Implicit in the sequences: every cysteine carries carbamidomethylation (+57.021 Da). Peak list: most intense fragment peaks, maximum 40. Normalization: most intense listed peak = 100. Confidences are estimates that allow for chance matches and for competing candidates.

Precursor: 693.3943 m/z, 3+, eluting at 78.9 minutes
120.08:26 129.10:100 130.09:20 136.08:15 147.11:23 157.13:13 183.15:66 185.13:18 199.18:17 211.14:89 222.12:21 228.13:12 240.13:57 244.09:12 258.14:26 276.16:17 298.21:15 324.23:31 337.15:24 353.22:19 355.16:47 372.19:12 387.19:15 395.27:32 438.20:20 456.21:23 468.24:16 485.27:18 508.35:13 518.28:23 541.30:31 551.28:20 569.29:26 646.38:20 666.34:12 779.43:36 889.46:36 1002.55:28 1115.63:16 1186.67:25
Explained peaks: 129.10 y1-18; 211.14 int LP; 183.15 int LP-28; 240.13 b2; 355.16 b3; 889.46 y7; 779.43 b7; 395.27 int PLIA; 324.23 int LPL; 541.30 a5; 1002.55 y8; 569.29 b5; 258.14 y2-18; 1186.67 y10; 337.15 b3-18; 518.28 y4; 147.11 y1; 456.21 b4; 222.12 b2-18; 551.28 b5-18; 646.38 y5; 438.20 b4-18; 130.09 y1-17; 185.13 int IA; 485.27 int INEK; 276.16 y2; 1115.63 y9; 298.21 int LIA; 387.19 y3-18; 508.35 int PLIAL; 157.13 int IA-28; 244.09 int NE; 228.13 int IN; 372.19 int NEK; 666.34 b6
Peptide call: (pyro)-QKDTLPLIALINEKLEEK (confidence 99%)
Formula: C94H160N22O30 | Theoretical neutral mass: 2077.1671 Da | Intensity explained: 91% | Neutral mass: 2077.161 Da

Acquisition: The sample was sourced from Treponema denticola ATCC 35405. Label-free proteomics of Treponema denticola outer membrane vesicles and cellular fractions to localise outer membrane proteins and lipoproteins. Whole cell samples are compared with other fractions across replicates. SDS-PAGE for 6 min, in-gel trypsin digestion, Orbitrap (Q Exactive) LC-MS/MS, label-free quantification with MaxQuant. Experimental condition: strain: ATCC 35405. Enzyme used for proteolysis: trypsin. The spectra were recorded on Q Exactive.